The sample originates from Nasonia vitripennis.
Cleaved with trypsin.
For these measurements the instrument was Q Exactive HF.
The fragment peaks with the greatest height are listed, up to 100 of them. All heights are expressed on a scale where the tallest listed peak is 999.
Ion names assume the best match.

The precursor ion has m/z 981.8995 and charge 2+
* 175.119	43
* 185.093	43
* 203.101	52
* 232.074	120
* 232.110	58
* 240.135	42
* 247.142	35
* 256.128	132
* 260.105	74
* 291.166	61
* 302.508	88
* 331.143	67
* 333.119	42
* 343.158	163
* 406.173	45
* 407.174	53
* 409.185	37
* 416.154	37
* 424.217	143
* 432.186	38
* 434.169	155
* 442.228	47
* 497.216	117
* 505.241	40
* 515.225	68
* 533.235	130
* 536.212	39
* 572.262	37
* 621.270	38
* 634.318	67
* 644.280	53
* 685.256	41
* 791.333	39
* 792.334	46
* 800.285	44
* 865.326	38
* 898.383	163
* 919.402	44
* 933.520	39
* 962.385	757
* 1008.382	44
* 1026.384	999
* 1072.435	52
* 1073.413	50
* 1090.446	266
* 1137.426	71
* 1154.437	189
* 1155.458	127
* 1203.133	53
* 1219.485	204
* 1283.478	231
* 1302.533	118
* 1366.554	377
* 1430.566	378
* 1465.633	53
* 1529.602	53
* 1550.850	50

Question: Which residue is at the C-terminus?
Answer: Arginine (R).

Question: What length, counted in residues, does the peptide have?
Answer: 16 residues long.

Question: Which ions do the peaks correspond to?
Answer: y1 +R at 175.119 | y3 +SM[Oxidation] at 409.185 | y5 +M[Oxidation]E at 685.256 | y6 +D at 800.285 | y8 +PE at 1026.384 | y9 +Q at 1154.437 | y10 +E at 1283.478 | y11 +F at 1430.566 | y12 +V at 1529.602 | b2 +TT at 203.101 | b4 +AC[Carbamidomethyl] at 434.169 | b5 +V at 533.235 | y7-CH4SO at 865.326 | y8-CH4SO at 962.385 | y8-H2O at 1008.382 | y9-CH4SO at 1090.446 | y9-NH3 at 1137.426 | y10-CH4SO at 1219.485 | y11-CH4SO at 1366.554 | b2-H2O at 185.093 | b3-H2O at 256.128 | b4-H2O at 416.154 | b5-H2O at 515.225 | b7-H2O at 791.333 | b8-H2O at 919.402 | a4 at 406.173 | a5 at 505.241 | AC[Carbamidomethyl] internal at 232.074 | C[Carbamidomethyl]V-CO internal at 232.110 | VF internal at 247.142 | C[Carbamidomethyl]V internal at 260.105 | AC[Carbamidomethyl]V internal at 331.143 | TAC[Carbamidomethyl] internal at 333.119 | C[Carbamidomethyl]VF internal at 407.174 | TAC[Carbamidomethyl]V internal at 432.186 | C[Carbamidomethyl]VFE internal at 536.212

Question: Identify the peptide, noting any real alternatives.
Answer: {"TTAC[Carbamidomethyl]VFEQPEDM[Oxidation]ESM[Oxidation]R": "99%"}

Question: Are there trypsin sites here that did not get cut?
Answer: Zero missed sites.

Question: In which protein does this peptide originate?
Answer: W2 domain-containing protein (100115368, A0A7M7LUF7), residues 95 to 110.

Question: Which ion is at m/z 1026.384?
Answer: Peak at m/z 1026.384, assigned y8: the last 8 residues (PEDMESMR), charge 1+.

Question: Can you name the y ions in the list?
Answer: y1, y3, y5, y6, y8, y9, y10, y11 and y12.